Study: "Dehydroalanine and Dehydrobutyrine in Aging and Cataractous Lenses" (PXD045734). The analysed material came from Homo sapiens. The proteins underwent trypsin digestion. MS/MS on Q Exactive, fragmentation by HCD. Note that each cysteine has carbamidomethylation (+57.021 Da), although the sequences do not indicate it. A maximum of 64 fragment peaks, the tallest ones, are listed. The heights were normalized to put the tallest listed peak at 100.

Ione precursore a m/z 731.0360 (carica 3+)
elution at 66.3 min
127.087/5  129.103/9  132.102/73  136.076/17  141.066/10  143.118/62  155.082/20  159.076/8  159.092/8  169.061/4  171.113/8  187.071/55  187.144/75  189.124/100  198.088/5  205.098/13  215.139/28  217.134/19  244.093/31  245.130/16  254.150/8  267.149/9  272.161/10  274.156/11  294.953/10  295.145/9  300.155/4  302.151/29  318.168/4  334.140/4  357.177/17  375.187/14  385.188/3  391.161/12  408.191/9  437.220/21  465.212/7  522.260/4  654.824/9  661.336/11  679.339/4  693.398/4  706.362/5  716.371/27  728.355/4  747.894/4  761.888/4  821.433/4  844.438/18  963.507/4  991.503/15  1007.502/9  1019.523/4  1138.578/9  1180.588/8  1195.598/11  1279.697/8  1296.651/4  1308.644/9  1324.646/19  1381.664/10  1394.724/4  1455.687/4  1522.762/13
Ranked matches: {"TLGPFYPSRLFDQFFGEGL": "very high, 99%"}
Molecular formula: C106H147N23O28; Calculated monoisotopic mass: 2190.0786 Da; Explained intensity: 70%; Bonds covered: 12 of 18; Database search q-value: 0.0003; Cleavage: one end was not made by the enzyme
Fragment matches: 127.09 -> int GP-28 | 132.10 -> y1 | 136.08 -> immonium Y | 155.08 -> int GP | 159.08 -> int GE-28 | 169.06 -> int GE-18 | 171.11 -> y2-18 | 187.07 -> int GE | 187.14 -> a2 | 189.12 -> y2 | 205.10 -> int FG | 215.14 -> b2 | 217.13 -> int PF-28 | 244.09 -> int DQ | 245.13 -> int PF | 254.15 -> b3-18 | 267.15 -> int FF-28 | 272.16 -> b3 | 295.15 -> int FF | 300.16 -> y3-18 | 302.15 -> int GPF | 318.17 -> y3 | 334.14 -> int FGE | 357.18 -> y4-18 | 375.19 -> y4 | 391.16 -> int FDQ | 408.19 -> int PFY | 465.21 -> int GPFY | 522.26 -> y5 | 661.34 -> b6-18 | 679.34 -> b6 | 716.37 -> int PSRLFD | 761.89 -> b13(2+) | 1019.52 -> b9 | 1279.70 -> b11 | 1394.72 -> b12 | 1522.76 -> b13